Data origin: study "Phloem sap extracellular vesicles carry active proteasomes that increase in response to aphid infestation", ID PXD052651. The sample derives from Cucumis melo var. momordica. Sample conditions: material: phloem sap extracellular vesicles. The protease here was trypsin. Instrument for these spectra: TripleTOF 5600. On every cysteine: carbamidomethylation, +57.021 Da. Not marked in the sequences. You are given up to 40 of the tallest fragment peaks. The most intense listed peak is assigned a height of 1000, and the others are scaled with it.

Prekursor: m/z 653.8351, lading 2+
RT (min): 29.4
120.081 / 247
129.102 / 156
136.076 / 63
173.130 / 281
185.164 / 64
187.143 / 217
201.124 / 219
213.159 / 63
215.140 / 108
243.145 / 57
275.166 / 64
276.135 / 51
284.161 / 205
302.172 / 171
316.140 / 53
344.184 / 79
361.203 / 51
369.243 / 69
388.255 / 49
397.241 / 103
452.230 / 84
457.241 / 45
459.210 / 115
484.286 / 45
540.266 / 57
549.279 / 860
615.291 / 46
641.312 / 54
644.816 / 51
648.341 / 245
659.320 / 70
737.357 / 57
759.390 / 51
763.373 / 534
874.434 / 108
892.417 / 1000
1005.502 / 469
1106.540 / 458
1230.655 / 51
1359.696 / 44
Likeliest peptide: SLTLEDVPGYGR, probability 0.99
Elemental formula: C57H91N15O20
Calculated monoisotopic mass: 1305.6565 Da
Precursor mass error: -0.6 ppm
Matched intensity: 78%
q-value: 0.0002
Observed mass: 1305.656 Da
Interpreted peaks:
136.076 → immonium Y
173.130 → a_2
187.143 → int. LT-CO
201.124 → b_2
215.140 → int. LT
284.161 → b_3-H2O
302.172 → b_3
344.184 → int. TLE
397.241 → b_4-H2O
452.230 → y_4
459.210 → int. TLED
549.279 → y_5
641.312 → b_6-H2O
648.341 → y_6
659.320 → b_6
763.373 → y_7
892.417 → y_8
1005.502 → y_9
1106.540 → y_10